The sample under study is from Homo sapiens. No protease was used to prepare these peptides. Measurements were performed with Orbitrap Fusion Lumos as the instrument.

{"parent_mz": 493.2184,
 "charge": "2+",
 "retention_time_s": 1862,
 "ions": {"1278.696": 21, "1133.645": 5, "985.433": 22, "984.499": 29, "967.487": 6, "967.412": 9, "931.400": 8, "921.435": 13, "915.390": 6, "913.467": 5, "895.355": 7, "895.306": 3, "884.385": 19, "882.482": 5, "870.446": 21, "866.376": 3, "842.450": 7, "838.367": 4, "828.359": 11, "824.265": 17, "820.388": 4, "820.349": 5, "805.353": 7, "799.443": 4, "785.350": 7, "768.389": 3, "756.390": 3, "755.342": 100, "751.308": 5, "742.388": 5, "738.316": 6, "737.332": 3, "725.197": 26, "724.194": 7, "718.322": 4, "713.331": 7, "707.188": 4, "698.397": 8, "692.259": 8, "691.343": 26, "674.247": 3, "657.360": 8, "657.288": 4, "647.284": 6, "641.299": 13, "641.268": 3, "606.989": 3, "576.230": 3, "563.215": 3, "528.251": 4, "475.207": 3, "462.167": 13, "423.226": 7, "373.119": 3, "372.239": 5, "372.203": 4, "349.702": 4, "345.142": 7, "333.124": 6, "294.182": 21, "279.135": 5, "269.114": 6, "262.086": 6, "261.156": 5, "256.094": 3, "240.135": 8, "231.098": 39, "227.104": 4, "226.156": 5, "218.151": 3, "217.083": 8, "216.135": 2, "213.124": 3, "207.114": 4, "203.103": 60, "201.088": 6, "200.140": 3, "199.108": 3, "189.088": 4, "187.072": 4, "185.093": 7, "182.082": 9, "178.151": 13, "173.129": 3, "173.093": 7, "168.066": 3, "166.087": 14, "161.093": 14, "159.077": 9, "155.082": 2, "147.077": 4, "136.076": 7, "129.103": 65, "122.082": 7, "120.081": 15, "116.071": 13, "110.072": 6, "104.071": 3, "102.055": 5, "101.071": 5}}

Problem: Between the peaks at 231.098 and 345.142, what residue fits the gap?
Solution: The step is 114.044; asparagine (N) has residue mass 114.043 and matches it.

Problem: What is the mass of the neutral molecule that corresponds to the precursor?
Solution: Multiplying (m/z − 1.00728) by 2 gives a neutral mass of 984.422 Da.

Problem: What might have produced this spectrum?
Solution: TENM(ox)AEKF
Estimated confidence: confident

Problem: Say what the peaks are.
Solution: 102.055: E immonium | 120.081: F immonium | 166.087: y1 | 203.103: a2 | 231.098: b2 | 294.182: y2 | 333.124: int(NM(ox)A) | 345.142: b3 | 423.226: y3 | 462.167: int(ENM(ox)A) | 563.215: b5 | 641.299: y5 | 674.247: b6-H2O | 691.343: y6-CH4SO | 692.259: b6 | 737.332: y6-H2O | 738.316: y6-NH3 | 755.342: y6 | 820.349: b7 | 820.388: y7-CH4SO | 866.376: y7-H2O | 884.385: y7 | 985.433: precursor

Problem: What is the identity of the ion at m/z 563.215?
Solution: Ion b5 is the peak at m/z 563.215: the first 5 residues (TENMA), charge 1+.

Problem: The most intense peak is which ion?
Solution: m/z 755.342 is labelled y6, which refers to the last 6 residues (NMAEKF), charge 1+.